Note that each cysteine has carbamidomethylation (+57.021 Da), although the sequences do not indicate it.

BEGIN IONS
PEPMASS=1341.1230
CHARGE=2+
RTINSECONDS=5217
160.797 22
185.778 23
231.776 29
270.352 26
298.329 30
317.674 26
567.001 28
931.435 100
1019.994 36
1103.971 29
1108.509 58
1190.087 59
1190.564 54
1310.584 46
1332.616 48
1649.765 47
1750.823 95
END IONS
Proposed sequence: [Acetyl]-MEPATAPRPDMAPELTPEEEQATK
Confidence in the match: 90%
Modified residues: acetylation on the N-terminus | Molecular formula: C113H181N29O42S2 | Precursor mass error: -1.7 ppm | Share of listed intensity explained: 65% | Cleavages seen: 6 of 23 | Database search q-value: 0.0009 | Source protein: Tyrosine-protein phosphatase non-receptor type 9 (PTPN9, P43378) | Neutral mass: 2680.231 Da
Explained peaks:
m/z 931.435: y8
m/z 1750.823: b16
m/z 1190.087: y22²⁺
m/z 1108.509: b10
m/z 1332.616: prec-NH3²⁺
m/z 1649.765: b15
m/z 1310.584: b12
m/z 1019.994: y18²⁺

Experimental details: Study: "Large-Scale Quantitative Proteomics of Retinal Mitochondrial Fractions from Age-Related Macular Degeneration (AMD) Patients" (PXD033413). Organism of origin: Homo sapiens. Protease for the digest: trypsin. MS instrument: Orbitrap Fusion Lumos.